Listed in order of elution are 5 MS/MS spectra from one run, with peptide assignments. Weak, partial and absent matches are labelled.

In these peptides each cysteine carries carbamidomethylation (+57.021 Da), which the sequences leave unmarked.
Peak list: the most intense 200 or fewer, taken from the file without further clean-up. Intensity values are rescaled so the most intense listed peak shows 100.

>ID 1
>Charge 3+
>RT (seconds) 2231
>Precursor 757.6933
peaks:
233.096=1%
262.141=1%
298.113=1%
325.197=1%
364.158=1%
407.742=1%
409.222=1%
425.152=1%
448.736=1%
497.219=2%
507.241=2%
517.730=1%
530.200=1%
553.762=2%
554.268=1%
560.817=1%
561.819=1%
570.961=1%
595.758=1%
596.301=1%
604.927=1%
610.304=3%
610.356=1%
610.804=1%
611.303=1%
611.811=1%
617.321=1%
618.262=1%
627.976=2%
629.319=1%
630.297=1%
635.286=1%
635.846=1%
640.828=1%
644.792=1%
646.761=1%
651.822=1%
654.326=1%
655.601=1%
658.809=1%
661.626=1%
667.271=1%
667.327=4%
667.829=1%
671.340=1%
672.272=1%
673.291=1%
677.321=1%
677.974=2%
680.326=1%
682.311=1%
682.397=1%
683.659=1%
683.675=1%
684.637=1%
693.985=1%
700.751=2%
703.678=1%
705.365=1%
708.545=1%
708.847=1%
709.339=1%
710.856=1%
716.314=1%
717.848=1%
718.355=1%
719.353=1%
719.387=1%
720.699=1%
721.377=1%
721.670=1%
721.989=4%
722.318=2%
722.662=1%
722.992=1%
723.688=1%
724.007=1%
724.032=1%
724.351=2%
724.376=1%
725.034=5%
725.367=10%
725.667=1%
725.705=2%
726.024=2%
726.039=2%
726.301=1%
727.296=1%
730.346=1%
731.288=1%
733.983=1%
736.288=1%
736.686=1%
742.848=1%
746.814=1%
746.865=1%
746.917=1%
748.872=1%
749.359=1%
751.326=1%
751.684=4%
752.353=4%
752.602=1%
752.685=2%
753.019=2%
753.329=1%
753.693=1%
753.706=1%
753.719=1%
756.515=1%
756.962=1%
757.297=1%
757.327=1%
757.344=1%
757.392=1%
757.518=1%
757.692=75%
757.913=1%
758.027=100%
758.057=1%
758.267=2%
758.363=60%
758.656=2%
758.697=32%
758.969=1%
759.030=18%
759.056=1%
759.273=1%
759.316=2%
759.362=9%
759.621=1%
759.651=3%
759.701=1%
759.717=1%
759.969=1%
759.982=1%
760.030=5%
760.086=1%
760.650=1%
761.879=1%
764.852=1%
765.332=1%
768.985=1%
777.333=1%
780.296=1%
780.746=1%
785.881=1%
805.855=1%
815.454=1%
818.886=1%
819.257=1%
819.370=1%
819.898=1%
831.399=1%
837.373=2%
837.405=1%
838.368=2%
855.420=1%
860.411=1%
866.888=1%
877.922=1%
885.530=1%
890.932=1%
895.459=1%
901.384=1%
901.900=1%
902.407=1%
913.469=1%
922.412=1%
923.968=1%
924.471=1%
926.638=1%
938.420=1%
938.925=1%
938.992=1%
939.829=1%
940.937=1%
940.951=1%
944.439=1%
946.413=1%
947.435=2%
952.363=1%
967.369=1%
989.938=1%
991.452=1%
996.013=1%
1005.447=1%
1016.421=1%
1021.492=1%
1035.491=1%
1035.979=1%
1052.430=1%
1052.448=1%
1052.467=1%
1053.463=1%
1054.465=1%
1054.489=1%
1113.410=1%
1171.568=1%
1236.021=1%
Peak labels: 507.241 [y5]; 667.271 [y6 +C]; 837.373 [y8 +GI]; 938.420 [y9 +T]; 1052.467 [y10 +N]; 818.886 [y15++]; 923.968 [y17++ +PL]; 425.152 [b3 +S(ph)RT]; 635.286 [b5 +PL]; 497.219 [b8++ +DKD]; 553.762 [b9++ +L]; 610.304 [b10++ +I]; 667.327 [b11++ +N]; 717.848 [b12++ +T]; 947.435 [b16++]; 819.370 [y8-H2O]; 517.730 [y10-H2O++]; 618.262 [b5-NH3]; 895.459 [b8-H3PO4]; 658.809 [b11-NH3++]; 708.847 [b12-H2O++]; 709.339 [b12-NH3++]; 1054.465 [b19-NH3++]; 725.034 [parent-H3PO4+++]; 751.684 [parent-H2O+++]; 757.692 [parent+++]; 554.268 [b9++ isotope]; 610.804 [b10++ isotope]; 611.303 [b10++ 2nd isotope]; 611.811 [b10++ 3rd isotope]; 667.829 [b11++ isotope]; 718.355 [b12++ isotope]; 725.367 [parent-H3PO4+++ isotope]; 725.705 [parent-H3PO4+++ 2nd isotope]; 726.039 [parent-H3PO4+++ 3rd isotope]; 758.027 [parent+++ isotope]; 758.363 [parent+++ 2nd isotope]; 758.697 [parent+++ 3rd isotope]; 924.471 [y17++ isotope]
Putative peptide: S(ph)RTPLDKDLINTGICESSGK
Confidence: moderate
Runners-up: SRT(ph)PLDKDLINTGICESSGK, very weak
The peaks do not settle the modification site.
From protein: E3 ubiquitin-protein ligase HERC2 (HERC2, O95714) | Organism: Homo sapiens

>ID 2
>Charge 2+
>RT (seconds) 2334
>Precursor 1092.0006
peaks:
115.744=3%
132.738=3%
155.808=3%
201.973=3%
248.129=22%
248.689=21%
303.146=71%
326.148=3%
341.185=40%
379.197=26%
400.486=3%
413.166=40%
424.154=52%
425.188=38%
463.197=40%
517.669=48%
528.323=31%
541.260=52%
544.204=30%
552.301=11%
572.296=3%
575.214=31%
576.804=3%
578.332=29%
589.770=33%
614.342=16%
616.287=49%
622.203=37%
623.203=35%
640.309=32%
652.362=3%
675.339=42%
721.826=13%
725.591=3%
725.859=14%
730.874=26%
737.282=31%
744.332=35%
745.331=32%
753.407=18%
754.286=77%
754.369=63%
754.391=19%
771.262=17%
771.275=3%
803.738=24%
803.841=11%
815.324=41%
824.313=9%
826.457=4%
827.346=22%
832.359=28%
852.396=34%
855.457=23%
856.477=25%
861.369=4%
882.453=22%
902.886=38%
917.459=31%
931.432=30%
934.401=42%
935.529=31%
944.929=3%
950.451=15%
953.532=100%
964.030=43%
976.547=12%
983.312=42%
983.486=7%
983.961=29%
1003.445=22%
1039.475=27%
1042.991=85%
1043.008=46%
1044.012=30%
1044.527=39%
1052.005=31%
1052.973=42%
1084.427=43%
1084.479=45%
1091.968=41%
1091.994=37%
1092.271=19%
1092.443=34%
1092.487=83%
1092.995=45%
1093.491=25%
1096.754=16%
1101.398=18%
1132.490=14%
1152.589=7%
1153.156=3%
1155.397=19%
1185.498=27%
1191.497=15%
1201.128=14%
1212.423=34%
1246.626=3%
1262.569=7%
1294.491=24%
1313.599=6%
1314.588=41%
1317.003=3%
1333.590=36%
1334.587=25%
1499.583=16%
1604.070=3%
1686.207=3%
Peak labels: 379.197 [y3 +MTK]; 934.401 [y8]; 1101.398 [y9 +S(ph)]; 341.185 [b3 +KPD]; 541.260 [b5 +AE]; 753.407 [b7 +VL]; 953.532 [b9 +TV]; 902.886 [b16++]; 1003.445 [y9-H3PO4]; 1132.490 [y10-H3PO4]; 1212.423 [y10-H2O]; 935.529 [b9-H2O]; 616.287 [b11-H2O++]; 1043.008 [parent-H3PO4++]
Putative peptide: KPDAEVLTVES(ph)PEEEAMTK
Confidence: strong
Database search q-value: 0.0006 | From protein: Protein AHNAK2 (AHNAK2, Q8IVF2) | Organism: Homo sapiens

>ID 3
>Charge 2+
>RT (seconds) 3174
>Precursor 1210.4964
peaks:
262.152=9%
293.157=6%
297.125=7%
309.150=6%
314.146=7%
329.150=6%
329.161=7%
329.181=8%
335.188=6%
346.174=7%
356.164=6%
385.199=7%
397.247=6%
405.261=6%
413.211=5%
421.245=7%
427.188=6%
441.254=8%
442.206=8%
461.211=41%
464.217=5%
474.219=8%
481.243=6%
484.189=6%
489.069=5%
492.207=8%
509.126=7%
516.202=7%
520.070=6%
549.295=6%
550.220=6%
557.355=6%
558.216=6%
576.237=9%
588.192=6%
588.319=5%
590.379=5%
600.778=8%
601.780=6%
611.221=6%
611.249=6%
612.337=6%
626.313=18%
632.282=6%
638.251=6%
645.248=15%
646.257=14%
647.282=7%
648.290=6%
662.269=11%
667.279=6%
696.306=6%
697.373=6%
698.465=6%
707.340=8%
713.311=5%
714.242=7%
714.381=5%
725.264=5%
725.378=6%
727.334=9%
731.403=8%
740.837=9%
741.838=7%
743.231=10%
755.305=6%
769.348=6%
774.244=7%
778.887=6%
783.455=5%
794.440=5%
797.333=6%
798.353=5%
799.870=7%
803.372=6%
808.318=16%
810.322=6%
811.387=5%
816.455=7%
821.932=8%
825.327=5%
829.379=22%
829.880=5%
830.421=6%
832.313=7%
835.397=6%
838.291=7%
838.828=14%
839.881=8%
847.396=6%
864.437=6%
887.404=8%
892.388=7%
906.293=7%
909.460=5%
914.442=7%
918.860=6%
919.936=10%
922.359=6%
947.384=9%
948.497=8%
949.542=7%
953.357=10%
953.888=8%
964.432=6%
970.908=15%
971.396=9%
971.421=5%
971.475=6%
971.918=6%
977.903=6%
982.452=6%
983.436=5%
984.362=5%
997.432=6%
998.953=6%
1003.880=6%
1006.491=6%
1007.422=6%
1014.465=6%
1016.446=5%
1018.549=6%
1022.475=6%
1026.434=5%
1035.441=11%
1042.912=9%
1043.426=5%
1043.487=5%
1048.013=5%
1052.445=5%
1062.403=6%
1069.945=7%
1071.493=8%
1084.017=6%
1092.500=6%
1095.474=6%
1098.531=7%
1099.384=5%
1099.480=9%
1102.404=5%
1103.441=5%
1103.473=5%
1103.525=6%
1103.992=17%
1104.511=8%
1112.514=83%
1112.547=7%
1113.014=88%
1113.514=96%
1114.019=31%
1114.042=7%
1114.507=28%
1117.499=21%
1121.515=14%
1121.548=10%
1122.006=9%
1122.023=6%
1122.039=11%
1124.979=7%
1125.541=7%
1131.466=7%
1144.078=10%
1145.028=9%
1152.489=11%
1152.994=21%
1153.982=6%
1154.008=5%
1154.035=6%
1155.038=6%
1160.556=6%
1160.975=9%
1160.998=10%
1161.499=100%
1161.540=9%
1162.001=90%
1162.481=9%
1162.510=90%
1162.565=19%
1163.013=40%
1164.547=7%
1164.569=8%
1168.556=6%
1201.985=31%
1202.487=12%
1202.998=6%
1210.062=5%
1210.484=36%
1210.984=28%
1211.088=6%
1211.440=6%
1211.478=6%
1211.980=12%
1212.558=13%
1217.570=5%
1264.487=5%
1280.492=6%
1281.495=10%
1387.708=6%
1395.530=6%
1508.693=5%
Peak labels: 461.211 [y4]; 576.237 [y5 +D]; 743.231 [y6 +S(ph)]; 906.293 [y7 +Y]; 1062.403 [y8 +R]; 1280.492 [y10 +FA]; 1395.530 [y11 +D]; 329.181 [b4]; 329.161 [y3-NH3]; 558.216 [y5-H2O]; 645.248 [y6-H3PO4]; 808.318 [y7-H3PO4]; 964.432 [y8-H3PO4]; 1035.441 [y9-H3PO4]; 953.888 [y16-H3PO4++]; 997.432 [y17-H3PO4++]; 612.337 [b7-H2O]; 1007.422 [b10-H2O]; 971.396 [b17-H2O++]; 1161.499 [parent-H3PO4++]; 1201.985 [parent-NH3++]; 1210.484 [parent++]; 1162.001 [parent-H3PO4++ isotope]; 1162.510 [parent-H3PO4++ 2nd isotope]; 1163.013 [parent-H3PO4++ 3rd isotope]; 1202.487 [parent-NH3++ isotope]; 1202.998 [parent-NH3++ 2nd isotope]; 1210.984 [parent++ isotope]; 1211.478 [parent++ 2nd isotope]; 1211.980 [parent++ 3rd isotope]
Putative peptide: AGSISTLDS(ph)LDFARYS(ph)DDGNR
Confidence: weak
Runners-up: AGSIS(ph)TLDSLDFARYS(ph)DDGNR, very weak; AGSIST(ph)LDSLDFARYS(ph)DDGNR, very weak; AGS(ph)ISTLDSLDFARYS(ph)DDGNR, very weak
The peaks do not settle the modification site.
From protein: RAB11-binding protein RELCH (RELCH, Q9P260) | Organism: Homo sapiens

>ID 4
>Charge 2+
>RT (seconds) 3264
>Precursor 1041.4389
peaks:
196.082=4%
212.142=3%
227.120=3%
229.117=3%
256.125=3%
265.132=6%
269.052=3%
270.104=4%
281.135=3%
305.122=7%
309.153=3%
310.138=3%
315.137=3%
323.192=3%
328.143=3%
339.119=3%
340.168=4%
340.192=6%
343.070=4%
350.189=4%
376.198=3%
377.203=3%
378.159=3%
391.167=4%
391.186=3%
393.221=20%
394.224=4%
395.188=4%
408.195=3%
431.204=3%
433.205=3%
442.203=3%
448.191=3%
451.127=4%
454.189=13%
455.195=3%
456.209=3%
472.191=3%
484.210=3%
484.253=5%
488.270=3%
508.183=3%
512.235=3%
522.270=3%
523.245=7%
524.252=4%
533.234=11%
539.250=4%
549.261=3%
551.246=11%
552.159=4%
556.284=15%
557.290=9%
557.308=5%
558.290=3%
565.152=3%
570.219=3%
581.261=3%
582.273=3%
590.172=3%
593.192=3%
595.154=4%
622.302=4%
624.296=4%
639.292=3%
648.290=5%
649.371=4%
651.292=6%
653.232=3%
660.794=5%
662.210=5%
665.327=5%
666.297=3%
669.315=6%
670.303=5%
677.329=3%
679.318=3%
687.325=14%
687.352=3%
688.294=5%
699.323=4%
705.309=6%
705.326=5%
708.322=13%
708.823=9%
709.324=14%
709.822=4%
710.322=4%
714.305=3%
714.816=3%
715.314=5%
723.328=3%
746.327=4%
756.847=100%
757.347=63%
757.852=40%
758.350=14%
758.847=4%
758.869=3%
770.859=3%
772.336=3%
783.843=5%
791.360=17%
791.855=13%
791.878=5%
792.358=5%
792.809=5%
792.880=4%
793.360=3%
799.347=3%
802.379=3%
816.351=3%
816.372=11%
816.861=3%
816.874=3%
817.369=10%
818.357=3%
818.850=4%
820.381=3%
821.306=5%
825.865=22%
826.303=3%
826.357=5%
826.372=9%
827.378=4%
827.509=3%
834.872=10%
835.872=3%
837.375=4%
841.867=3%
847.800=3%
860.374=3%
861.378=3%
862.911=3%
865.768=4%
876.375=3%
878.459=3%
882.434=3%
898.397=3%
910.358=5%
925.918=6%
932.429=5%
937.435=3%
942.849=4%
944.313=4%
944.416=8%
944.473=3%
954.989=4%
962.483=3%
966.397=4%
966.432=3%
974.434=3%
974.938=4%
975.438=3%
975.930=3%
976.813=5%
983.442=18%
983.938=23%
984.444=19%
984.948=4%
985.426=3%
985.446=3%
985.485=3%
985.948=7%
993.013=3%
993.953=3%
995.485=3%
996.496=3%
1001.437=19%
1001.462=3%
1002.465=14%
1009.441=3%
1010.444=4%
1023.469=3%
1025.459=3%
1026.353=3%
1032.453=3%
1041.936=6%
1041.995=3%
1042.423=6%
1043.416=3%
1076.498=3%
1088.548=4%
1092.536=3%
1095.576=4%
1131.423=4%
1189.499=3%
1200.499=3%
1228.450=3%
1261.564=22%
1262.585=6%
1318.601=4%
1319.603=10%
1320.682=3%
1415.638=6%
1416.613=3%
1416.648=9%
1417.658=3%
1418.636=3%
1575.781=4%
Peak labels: 393.221 [y3 +AFR]; 556.284 [y4 +Y]; 687.325 [y5 +M]; 816.372 [y6 +E]; 944.416 [y7 +Q]; 1001.437 [y8 +G]; 1261.564 [y10 +PY]; 1318.601 [y11 +G]; 1415.638 [y12 +P]; 708.322 [y12++]; 756.847 [y13++ +P]; 229.117 [b2 +DL]; 821.306 [b8]; 376.198 [y3-NH3]; 670.303 [y5-NH3]; 799.347 [y6-NH3]; 651.292 [y11-NH3++]; 699.323 [y12-H2O++]; 791.360 [y14-H3PO4++]; 834.872 [y15-H3PO4++]; 552.159 [b5-H2O]; 666.297 [b7-H3PO4]; 723.328 [b8-H3PO4]; 820.381 [b9-H3PO4]; 983.442 [b10-H3PO4]; 394.224 [y3 isotope]; 557.290 [y4 isotope]; 558.290 [y4 2nd isotope]; 708.823 [y12++ isotope]; 709.324 [y12++ 2nd isotope]; 709.822 [y12++ 3rd isotope]; 757.347 [y13++ isotope]; 757.852 [y13++ 2nd isotope]; 758.350 [y13++ 3rd isotope]; 791.855 [y14-H3PO4++ isotope]; 792.358 [y14-H3PO4++ 2nd isotope]; 817.369 [y6 isotope]; 984.444 [b10-H3PO4 isotope]; 985.446 [b10-H3PO4 2nd isotope]; 1416.648 [y12 isotope]; 1417.658 [y12 2nd isotope]
Putative peptide: DLSSS(ph)PPGPYGQEMYAFR
Confidence: strong
From protein: 5'-AMP-activated protein kinase subunit beta-2 (PRKAB2, O43741) | Organism: Homo sapiens

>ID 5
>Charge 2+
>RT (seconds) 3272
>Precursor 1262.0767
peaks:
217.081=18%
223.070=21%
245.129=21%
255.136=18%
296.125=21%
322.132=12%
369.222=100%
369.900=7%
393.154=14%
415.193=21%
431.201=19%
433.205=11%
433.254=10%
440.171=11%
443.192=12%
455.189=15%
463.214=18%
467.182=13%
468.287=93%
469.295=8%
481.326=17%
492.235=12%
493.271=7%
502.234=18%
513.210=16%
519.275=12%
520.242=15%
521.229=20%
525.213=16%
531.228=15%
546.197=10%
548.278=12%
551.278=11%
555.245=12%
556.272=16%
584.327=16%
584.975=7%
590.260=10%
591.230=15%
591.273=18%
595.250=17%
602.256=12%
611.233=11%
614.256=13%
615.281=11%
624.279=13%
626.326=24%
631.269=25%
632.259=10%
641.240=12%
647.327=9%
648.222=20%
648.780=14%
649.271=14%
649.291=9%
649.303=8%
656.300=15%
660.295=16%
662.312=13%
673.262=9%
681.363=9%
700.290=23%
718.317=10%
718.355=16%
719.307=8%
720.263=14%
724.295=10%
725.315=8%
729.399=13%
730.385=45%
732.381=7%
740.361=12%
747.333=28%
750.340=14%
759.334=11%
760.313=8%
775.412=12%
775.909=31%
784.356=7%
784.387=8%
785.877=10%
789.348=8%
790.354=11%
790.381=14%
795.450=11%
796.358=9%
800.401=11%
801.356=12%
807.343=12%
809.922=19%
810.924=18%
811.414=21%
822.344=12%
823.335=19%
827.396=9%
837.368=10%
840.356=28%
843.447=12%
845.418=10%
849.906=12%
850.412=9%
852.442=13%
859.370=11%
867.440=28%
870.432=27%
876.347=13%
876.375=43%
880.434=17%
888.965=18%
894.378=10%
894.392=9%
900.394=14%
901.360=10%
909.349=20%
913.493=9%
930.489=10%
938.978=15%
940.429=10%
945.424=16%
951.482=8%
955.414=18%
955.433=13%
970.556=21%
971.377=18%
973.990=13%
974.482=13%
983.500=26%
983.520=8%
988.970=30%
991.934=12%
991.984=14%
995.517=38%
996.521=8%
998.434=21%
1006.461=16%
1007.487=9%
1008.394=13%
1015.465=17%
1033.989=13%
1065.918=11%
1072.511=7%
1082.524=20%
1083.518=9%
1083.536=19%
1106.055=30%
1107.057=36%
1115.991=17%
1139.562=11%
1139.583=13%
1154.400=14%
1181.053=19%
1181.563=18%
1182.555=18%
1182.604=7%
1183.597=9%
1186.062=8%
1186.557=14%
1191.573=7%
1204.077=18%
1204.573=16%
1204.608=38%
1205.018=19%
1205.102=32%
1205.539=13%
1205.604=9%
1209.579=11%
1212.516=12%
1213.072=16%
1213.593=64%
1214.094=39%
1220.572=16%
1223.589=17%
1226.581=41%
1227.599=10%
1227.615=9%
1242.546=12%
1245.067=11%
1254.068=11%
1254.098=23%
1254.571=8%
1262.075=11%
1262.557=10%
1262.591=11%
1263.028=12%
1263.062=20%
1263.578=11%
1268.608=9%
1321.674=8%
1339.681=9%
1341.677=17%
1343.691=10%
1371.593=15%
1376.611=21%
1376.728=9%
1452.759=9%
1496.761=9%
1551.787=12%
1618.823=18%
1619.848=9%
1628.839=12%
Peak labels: 369.222 [y3 +PPR]; 468.287 [y4 +V]; 730.385 [y6 +FD]; 867.440 [y7 +H]; 995.517 [y8 +Q]; 1082.524 [y9 +S]; 1139.562 [y10 +G]; 1226.581 [y11 +S]; 1339.681 [y12 +L]; 1452.759 [y13 +L]; 775.412 [y14++ +P]; 217.081 [b2 +ES]; 649.271 [b6]; 807.343 [b8 +SA]; 1209.579 [y11-NH3]; 1321.674 [y12-H2O]; 718.355 [y13-NH3++]; 1618.823 [y15-H3PO4]; 809.922 [y15-H3PO4++]; 849.906 [y15-H2O++]; 845.418 [y16-H3PO4++]; 888.965 [y17-H3PO4++]; 296.125 [b3-H2O]; 443.192 [b4-H2O]; 631.269 [b6-H2O]; 789.348 [b8-H2O]; 876.375 [b9-H3PO4]; 1213.072 [parent-H3PO4++]; 1262.075 [parent++]; 433.205 [internal-PFST]; 591.273 [internal-PFSTSA]; 469.295 [y4 isotope]; 850.412 [y15-H2O++ isotope]; 996.521 [y8 isotope]; 1083.518 [y9 isotope]; 1083.536 [y9 isotope]
Putative peptide: ESPFSTSAS(ph)PLLSGSQHFDVPPR
Confidence: strong
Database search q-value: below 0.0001 | From protein: Exportin-1 (XPO1, O14980) | Organism: Homo sapiens

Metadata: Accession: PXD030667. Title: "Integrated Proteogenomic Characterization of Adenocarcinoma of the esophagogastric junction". Sample species: Homo sapiens. The protein sample was treated with trypsin for digestion. Acquisition instrument: autoflex.